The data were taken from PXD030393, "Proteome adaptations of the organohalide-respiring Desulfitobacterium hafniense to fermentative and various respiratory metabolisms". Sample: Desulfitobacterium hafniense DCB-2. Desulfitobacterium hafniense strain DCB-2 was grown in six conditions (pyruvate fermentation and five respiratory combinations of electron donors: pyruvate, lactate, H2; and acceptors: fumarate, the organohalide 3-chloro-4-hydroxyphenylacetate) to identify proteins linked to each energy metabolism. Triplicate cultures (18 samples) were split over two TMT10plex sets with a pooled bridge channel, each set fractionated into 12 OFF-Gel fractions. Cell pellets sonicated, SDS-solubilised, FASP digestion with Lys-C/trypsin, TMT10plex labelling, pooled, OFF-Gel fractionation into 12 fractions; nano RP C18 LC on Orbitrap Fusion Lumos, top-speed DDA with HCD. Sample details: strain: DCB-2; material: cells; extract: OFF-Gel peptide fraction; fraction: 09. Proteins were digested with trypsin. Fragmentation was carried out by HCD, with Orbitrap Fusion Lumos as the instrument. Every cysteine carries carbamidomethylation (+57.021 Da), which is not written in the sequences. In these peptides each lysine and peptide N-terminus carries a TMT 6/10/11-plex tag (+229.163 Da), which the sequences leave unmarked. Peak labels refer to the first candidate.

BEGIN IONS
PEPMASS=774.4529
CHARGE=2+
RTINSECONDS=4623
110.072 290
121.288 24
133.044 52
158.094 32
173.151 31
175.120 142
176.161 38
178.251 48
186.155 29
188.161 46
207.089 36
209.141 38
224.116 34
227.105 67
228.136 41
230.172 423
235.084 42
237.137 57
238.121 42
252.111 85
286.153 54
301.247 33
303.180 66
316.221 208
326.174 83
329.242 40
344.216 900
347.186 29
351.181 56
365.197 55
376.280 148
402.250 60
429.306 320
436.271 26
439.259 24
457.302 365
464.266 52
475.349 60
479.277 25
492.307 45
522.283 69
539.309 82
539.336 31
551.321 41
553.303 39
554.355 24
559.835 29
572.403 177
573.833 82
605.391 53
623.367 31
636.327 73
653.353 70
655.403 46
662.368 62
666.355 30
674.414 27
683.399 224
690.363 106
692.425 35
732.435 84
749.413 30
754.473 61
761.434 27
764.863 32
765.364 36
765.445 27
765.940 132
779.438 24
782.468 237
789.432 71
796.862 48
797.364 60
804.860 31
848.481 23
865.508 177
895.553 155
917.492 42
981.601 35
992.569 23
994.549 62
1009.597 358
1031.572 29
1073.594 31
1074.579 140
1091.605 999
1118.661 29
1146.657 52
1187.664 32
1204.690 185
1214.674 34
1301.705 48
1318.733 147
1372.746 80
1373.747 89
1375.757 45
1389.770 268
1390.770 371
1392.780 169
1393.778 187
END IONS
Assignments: {"175.120": "y1 +R", "303.180": "y2 +Q", "402.250": "y3 +V", "539.309": "y4 +H", "653.353": "y5 +N", "865.508": "y7 +VL", "994.549": "y8 +E", "1091.605": "y9 +P", "1204.690": "y10 +L", "344.216": "b1 +N", "457.302": "b2 +L", "554.355": "b3 +P", "683.399": "b4 +E", "782.468": "b5 +V", "895.553": "b6 +L", "1009.597": "b7 +N", "1146.657": "b8 +H", "573.833": "b8 2+", "623.367": "b9 2+ +V", "158.094": "y1-NH3", "286.153": "y2-NH3", "522.283": "y4-NH3", "636.327": "y5-NH3", "749.413": "y6-NH3", "848.481": "y7-NH3", "1073.594": "y9-H2O", "1074.579": "y9-NH3", "1187.664": "y10-NH3", "992.569": "b7-NH3", "316.221": "a1", "429.306": "a2", "655.403": "a4", "754.473": "a5", "981.601": "a7", "1118.661": "a8", "765.445": "p-H2O 2+", "765.940": "p-NH3 2+", "209.141": "internal HV-CO", "224.116": "internal NH-CO", "227.105": "internal PE", "228.136": "internal LN", "237.137": "internal HV", "252.111": "internal NH", "326.174": "internal PEV", "351.181": "internal NHV", "365.197": "internal LNH", "439.259": "internal LPEV", "464.266": "internal VLNH", "553.303": "internal PEVLN", "690.363": "internal PEVLNH", "110.072": "immonium H", "230.172": "whole tag"}
Peptide call: NLPEVLNHVQR (near certain, 99%)
Formula: C65[13C]4H115N20[15N]O19
Precursor error: +8.4 ppm
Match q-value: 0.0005
Protein: Precorrin-2 C20-methyltransferase (Dhaf_1297, B8G235)
Protein positions: 194-204
Observed mass: 1546.891 Da